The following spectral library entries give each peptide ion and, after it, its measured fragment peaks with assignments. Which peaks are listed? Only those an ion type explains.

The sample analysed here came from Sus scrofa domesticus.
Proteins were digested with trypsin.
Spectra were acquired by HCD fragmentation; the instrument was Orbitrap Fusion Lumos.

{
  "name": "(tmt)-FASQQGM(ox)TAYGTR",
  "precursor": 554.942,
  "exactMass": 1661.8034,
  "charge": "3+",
  "mass": [120.081, 136.076, 158.092, 175.119, 230.170, 259.140, 316.161, 333.188, 349.244, 377.239, 420.282, 448.276, 479.225, 496.251, 507.314, 517.298, 535.309, 567.288, 635.373, 645.357, 650.325, 663.367, 668.336, 751.373, 808.393, 848.447],
  "int": [13, 9, 10, 31, 100, 4, 6, 12, 6, 20, 6, 32, 7, 21, 5, 14, 28, 17, 7, 5, 4, 16, 17, 7, 19, 4],
  "assignment": ["imm(F)", "imm(Y)", "y1-NH3", "y1", "tag ion", "y2-NH3", "y3-NH3", "y3", "a1", "b1", "a2", "b2", "y4-NH3", "y4", "a3", "b3-H2O", "b3", "y5", "a4", "b4-H2O", "y6-H2O", "b4", "y6", "y7-CH4SO", "y8-CH4SO", "b6"]
}
ID confidence: 99%

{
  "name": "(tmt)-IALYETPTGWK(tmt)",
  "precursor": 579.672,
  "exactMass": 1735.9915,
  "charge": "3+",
  "mass": [136.075, 159.091, 171.112, 181.097, 199.107, 213.086, 230.170, 231.097, 238.118, 256.128, 265.118, 273.167, 281.681, 293.113, 315.259, 343.254, 376.275, 386.296, 409.241, 414.291, 499.380, 527.375, 562.355, 619.376, 662.443, 690.438, 702.413, 720.424, 791.485, 799.466, 817.476, 819.480, 892.533, 902.517, 918.520, 920.528],
  "int": [28, 9, 15, 6, 7, 3, 39, 1, 5, 4, 1, 6, 2, 3, 14, 29, 54, 5, 4, 62, 12, 100, 26, 52, 11, 50, 4, 39, 11, 3, 21, 49, 5, 6, 1, 9],
  "assignment": ["imm(Y)", "imm(W)", "internal-TP-CO", "internal-TP-H2O", "internal-TP", "internal-ET-H2O", "tag ion", "internal-ET", "internal-PTG-H2O", "internal-PTG", "internal-YE-CO", "y2-NH3++", "y2++", "internal-YE", "a1", "b1", "y1", "a2", "y5++", "b2", "a3", "b3", "y2", "y3", "a4", "b4", "y4-H2O", "y4", "a5", "y5-H2O", "y5", "b5", "a6", "b6-H2O", "y6", "b6"]
}
ID confidence: 99%

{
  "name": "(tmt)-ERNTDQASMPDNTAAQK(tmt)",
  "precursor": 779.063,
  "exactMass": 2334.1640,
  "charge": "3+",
  "mass": [143.081, 185.092, 200.103, 213.087, 216.098, 230.170, 287.134, 327.129, 331.217, 376.276, 423.219, 428.178, 478.735, 487.248, 487.307, 504.334, 522.767, 557.278, 558.343, 566.283, 575.371, 612.328, 622.797, 631.803, 646.408, 713.376, 737.841, 738.343, 747.453, 794.863, 828.404, 836.384, 844.475, 845.430, 861.497, 956.462, 959.499, 973.489, 976.524, 1016.530, 1027.499, 1044.522, 1056.549, 1073.576, 1103.561, 1113.546, 1114.538, 1131.555, 1234.602, 1262.596],
  "int": [3, 10, 4, 18, 6, 72, 4, 16, 4, 55, 100, 6, 4, 26, 13, 41, 23, 30, 5, 44, 53, 5, 5, 11, 31, 4, 10, 12, 16, 8, 24, 3, 3, 48, 20, 5, 3, 7, 7, 9, 7, 7, 4, 19, 20, 11, 12, 17, 33, 8],
  "assignment": ["internal-AA", "internal-PD-CO", "internal-QA", "internal-PD", "internal-NT", "tag ion", "internal-QAS", "internal-PDN", "a1", "y1", "b5++", "internal-PDNT", "b6-NH3++", "b6++", "y2-NH3", "y2", "b7++", "b8-H2O++", "y3-NH3", "b8++", "y3", "b3-NH3", "b9-H2O++", "b9++", "y4", "b4-NH3", "b11++", "b11++ isotope", "y5", "b12++", "b5-NH3", "b13-H2O++", "y6-NH3", "b5", "y6", "b6-NH3", "y7-NH3", "b6", "y7", "a7", "b7-NH3", "b7", "y8-NH3", "y8", "a8", "b8-H2O", "b8-NH3", "b8", "a9", "b9"]
}
ID confidence: 98%

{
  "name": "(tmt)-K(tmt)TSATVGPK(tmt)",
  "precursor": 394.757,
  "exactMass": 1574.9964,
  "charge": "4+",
  "mass": [155.081, 230.170, 237.168, 257.165, 294.217, 335.736, 344.741, 359.250, 376.275, 379.252, 388.257, 414.770, 423.776, 465.294, 473.328, 474.299, 512.339, 530.349, 587.427, 629.417, 775.507, 818.549, 846.543, 919.594, 947.588],
  "int": [1, 33, 26, 1, 5, 1, 11, 3, 100, 7, 64, 2, 49, 26, 34, 24, 2, 23, 2, 1, 2, 3, 4, 1, 1],
  "assignment": ["internal-GP", "tag ion", "y2++", "y3-NH3++", "b1++", "b2-H2O++", "b2++", "y1-NH3", "y1", "b3-H2O++", "b3++", "b4-H2O++", "b4++", "b5-H2O++", "y2", "b5++", "y3-H2O", "y3", "b1", "y4", "b3", "a4", "b4", "a5", "b5"]
}
ID confidence: 99%

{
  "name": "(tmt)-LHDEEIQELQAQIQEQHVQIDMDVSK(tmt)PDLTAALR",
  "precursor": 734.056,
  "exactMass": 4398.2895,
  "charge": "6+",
  "mass": [110.071, 175.119, 197.128, 200.103, 209.139, 213.087, 214.155, 215.139, 230.113, 230.170, 237.134, 240.098, 242.150, 258.108, 298.174, 313.187, 328.161, 343.254, 353.182, 362.695, 365.193, 368.156, 371.192, 386.167, 395.167, 418.211, 427.216, 430.277, 474.753, 480.313, 483.758, 531.324, 538.782, 547.787, 595.340, 603.303, 603.797, 607.377, 612.309, 644.408, 650.893, 668.851, 700.427, 724.382, 757.940, 768.398, 823.460, 825.430, 835.410, 853.425, 856.487, 880.973, 937.515, 966.508, 992.539, 993.034, 1001.544, 1051.078, 1094.566, 1119.608, 1175.125, 1223.609, 1300.778, 1336.692, 1399.842],
  "int": [7, 11, 10, 12, 6, 5, 6, 3, 4, 17, 5, 7, 14, 19, 9, 4, 3, 4, 8, 20, 4, 3, 12, 4, 6, 4, 100, 4, 5, 8, 40, 5, 6, 60, 14, 6, 8, 6, 82, 32, 18, 10, 34, 13, 8, 4, 20, 8, 3, 61, 32, 18, 17, 45, 7, 14, 27, 22, 10, 10, 4, 7, 5, 4, 4],
  "assignment": ["imm(H)", "y1", "internal-LT-H2O", "internal-QA", "internal-HV-CO", "internal-PD", "internal-IQ-CO", "internal-LT", "internal-QE-CO", "tag ion", "internal-HV", "internal-QE-H2O", "internal-IQ", "internal-QE", "b3++", "internal-LQA", "internal-QAQ", "b1", "internal-EIQ-H2O", "b4++", "internal-QHV", "internal-QEQ-H2O", "internal-EIQ", "internal-QEQ", "internal-EQH", "b5-H2O++", "b5++", "y4", "b6-H2O++", "b2", "b6++", "y5", "b7-H2O++", "b7++", "b3", "b8-H2O++", "b8-NH3++", "y9++", "b8++", "y6", "y10++", "b9++", "y11++", "b4", "y12++", "b11++", "y13++", "a5", "b5-H2O", "b5", "y8", "y14++", "y15++", "b6", "y16-H2O++", "y16-NH3++", "y16++", "y17++", "b7", "y18++", "y19-NH3++", "b8", "y10", "b9", "y11"]
}
ID confidence: 99%